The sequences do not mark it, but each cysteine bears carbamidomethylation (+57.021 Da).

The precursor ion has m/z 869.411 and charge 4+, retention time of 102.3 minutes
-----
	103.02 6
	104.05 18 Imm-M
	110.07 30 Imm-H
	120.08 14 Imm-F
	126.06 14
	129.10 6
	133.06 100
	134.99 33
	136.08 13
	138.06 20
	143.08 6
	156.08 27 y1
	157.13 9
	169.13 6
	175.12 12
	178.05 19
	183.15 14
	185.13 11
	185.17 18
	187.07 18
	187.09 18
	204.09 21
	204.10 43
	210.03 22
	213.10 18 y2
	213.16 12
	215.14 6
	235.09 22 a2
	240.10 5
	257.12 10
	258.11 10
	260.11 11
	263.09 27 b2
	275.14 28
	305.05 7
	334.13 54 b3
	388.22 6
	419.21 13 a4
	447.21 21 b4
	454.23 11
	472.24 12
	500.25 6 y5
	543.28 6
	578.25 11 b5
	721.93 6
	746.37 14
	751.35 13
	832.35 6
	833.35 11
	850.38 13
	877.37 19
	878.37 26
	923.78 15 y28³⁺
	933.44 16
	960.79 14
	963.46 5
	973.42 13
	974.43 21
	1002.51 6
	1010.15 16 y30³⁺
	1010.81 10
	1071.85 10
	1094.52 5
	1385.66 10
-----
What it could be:
  MMALMQGGSTGSLSLHNTFQHSSSGLQSVSSLGH: 60%
  another sequence or form: 40%
Precursor neutral mass: 3473.615 Da

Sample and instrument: Material from Homo sapiens was analysed. Recorded for this sample: strain: U2OS; material: cells; method: Q Exactive HF. How were the ions fragmented? By HCD.